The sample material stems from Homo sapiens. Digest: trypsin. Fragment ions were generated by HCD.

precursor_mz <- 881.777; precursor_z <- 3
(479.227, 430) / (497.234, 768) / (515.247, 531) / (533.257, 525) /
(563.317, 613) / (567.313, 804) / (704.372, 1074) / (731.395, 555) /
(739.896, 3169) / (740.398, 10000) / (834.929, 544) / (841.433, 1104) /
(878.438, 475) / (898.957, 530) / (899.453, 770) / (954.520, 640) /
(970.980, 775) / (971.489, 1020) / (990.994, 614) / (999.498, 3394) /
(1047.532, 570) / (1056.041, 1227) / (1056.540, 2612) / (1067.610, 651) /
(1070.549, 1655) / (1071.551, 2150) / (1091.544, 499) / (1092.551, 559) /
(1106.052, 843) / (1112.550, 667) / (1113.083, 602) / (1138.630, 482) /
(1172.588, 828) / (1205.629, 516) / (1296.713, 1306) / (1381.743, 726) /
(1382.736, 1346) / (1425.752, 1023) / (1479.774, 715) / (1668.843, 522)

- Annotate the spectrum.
  y20++: 999.498
y21++ 13C: 1056.540
y12: 1296.713
y21++: 1056.041
y7: 841.433
y6: 704.372
y13: 1425.752
y19++ 13C: 971.489
y5: 567.313
y19++: 970.980
y17++ 13C: 899.453
y9: 1067.610
y8: 954.520
y20-NH3++: 990.994
y21-NH3++: 1047.532
y15++: 834.929
b6-H2O: 515.247
y17++: 898.957
b6: 533.257
y15: 1668.843
y10: 1138.630

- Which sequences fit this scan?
  ASSSSLIGGSGAGWEGTALLHHGSYIK (99%)